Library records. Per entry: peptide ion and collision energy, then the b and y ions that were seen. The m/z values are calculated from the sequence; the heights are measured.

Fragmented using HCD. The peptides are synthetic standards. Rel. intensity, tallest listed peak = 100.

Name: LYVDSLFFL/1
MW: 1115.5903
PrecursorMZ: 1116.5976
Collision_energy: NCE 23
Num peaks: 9
277.155 10 b2
426.239 9 y3
491.250 15 b4
578.282 29 b5
691.366 87 b6
741.382 7 y6
838.435 100 b7
840.450 11 y7
985.503 77 b8

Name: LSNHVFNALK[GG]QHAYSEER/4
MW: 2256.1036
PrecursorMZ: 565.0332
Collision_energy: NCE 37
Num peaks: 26
175.119 33 y1
201.123 7 b2
304.162 55 y2
406.706 6 b7++
433.204 7 y3
446.201 22 y7++
452.225 26 b4
520.236 46 y4
551.294 33 b5
631.300 54 y9++
648.322 6 y15+++
683.299 75 y5
687.842 25 y10++
698.362 13 b6
715.347 7 y17+++
723.360 20 y11++
754.337 100 y6
780.382 15 y12++
812.405 15 b7
853.916 16 y13++
883.442 19 b8
891.396 93 y7
903.450 9 y14++
1019.454 54 y8
1261.592 15 y9
1374.676 3 y10

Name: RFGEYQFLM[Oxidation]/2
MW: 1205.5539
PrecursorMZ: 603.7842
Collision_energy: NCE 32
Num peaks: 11
166.053 100 y1
279.137 47 y2
327.156 2 b5++
391.185 6 b6++
426.206 6 y3
464.719 4 b7++
490.241 21 b4
653.304 19 b5
781.363 68 b6
928.431 69 b7
1041.515 35 b8

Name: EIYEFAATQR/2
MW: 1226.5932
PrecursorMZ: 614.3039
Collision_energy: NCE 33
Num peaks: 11
175.119 18 y1
243.134 23 b2
303.178 5 y2
404.225 19 y3
406.197 6 b3
475.262 39 y4
535.240 3 b4
546.299 69 y5
693.368 100 y6
822.410 54 y7
985.474 77 y8

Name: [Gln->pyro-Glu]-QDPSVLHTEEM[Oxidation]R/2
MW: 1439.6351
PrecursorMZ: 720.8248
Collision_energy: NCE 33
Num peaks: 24
175.119 18 y1
227.066 1 b2
322.154 29 y2
324.119 32 b3
409.677 49 y6++
411.151 75 b4
451.197 12 y3
466.219 25 y7++
510.219 36 b5
515.753 11 y8++
559.269 7 y9++
580.240 20 y4
607.795 100 y10++
623.304 11 b6
681.287 64 y5
760.362 19 b7
818.346 75 y6
861.410 6 b8
931.430 43 y7
990.453 5 b9
1030.499 4 y8
1117.531 4 y9
1119.495 9 b10
1266.531 1 b11

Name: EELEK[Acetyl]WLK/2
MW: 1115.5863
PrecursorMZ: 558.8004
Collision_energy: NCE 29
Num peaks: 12
147.113 61 y1
259.092 34 b2
260.197 34 y2
372.177 2 b3
373.216 2 y5++
429.758 46 y6++
446.276 54 y3
616.382 98 y4
745.424 100 y5
858.508 86 y6
970.488 2 b7
987.551 6 y7